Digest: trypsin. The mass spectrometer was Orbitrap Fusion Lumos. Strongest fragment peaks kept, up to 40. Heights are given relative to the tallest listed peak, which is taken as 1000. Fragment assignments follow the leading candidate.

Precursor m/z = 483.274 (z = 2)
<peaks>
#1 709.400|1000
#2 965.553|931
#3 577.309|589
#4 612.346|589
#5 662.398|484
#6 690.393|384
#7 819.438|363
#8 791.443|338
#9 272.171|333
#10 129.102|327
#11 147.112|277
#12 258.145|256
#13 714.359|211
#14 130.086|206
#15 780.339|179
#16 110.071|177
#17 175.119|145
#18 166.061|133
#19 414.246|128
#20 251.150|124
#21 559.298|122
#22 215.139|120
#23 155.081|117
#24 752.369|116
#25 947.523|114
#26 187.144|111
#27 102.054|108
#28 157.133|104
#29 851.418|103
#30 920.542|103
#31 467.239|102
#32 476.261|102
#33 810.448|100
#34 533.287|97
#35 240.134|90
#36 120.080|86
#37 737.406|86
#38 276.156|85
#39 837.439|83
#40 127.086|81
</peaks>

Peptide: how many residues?
The peptide has 8 residues.

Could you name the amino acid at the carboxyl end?
It is lysine (K).

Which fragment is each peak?
102.054 -> imm(E), 120.080 -> imm(F), 129.102 -> y1-H2O, 130.086 -> y1-NH3, 147.112 -> y1, 258.145 -> y2-H2O, 276.156 -> y2, 476.261 -> b4, 559.298 -> b5-H2O, 577.309 -> b5, 662.398 -> a6, 690.393 -> b6, 791.443 -> a7, 819.438 -> b7

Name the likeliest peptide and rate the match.
1. RFTATIEK - 95%

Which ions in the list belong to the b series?
b4, b5, b6 and b7.

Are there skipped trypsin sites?
1; cleavage was missed after R1.

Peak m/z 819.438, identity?
m/z: 819.438 | Ion: b7 | Description: the first 7 residues (RFTATIE), charge 1+

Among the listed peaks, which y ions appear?
y1 and y2.